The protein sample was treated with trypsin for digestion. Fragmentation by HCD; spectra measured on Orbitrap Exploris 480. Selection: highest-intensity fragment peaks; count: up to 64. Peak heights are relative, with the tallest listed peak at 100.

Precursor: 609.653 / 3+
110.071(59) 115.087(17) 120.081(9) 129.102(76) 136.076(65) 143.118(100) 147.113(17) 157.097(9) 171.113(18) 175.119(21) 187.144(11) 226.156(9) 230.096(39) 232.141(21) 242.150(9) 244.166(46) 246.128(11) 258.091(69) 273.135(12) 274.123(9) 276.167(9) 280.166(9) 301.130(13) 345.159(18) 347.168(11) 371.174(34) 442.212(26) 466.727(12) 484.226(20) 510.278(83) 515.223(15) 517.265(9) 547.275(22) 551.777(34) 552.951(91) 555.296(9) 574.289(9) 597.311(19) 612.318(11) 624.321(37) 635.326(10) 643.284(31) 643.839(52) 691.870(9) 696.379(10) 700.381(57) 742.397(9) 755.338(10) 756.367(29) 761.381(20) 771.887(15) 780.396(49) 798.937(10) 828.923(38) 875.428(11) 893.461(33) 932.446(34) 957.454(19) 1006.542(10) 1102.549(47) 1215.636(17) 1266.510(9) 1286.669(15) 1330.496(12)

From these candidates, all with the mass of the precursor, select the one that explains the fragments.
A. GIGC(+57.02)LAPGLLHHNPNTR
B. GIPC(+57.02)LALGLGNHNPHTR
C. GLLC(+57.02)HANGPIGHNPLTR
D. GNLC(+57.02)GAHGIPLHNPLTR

B fits best. Count the b and y ions that match: 5 for A, 18 for B, 5 for C and 3 for D.

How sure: high
Labelled peaks: {"175.119": "y1", "276.167": "y2", "510.278": "y4", "624.321": "y5", "761.381": "y6", "875.428": "y7", "932.446": "y8", "466.727": "y8 2+", "1102.549": "y10", "551.777": "y10 2+", "1215.636": "y11", "1286.669": "y12", "643.839": "y12 2+", "700.381": "y13 2+", "780.396": "y14 2+", "828.923": "y15 2+", "552.951": "y15 3+", "171.113": "b2", "612.318": "b6", "635.326": "y12-NH3 2+", "691.870": "y13-NH3 2+", "771.887": "y14-NH3 2+", "143.118": "a2", "230.096": "internal PC(+57.02)-CO", "242.150": "internal ALG", "246.128": "internal C(+57.02)L-CO", "258.091": "internal PC(+57.02)", "274.123": "internal C(+57.02)L", "345.159": "internal C(+57.02)LA", "371.174": "internal IPC(+57.02)", "442.212": "internal PC(+57.02)LA", "555.296": "internal PC(+57.02)LAL", "110.071": "immonium H"}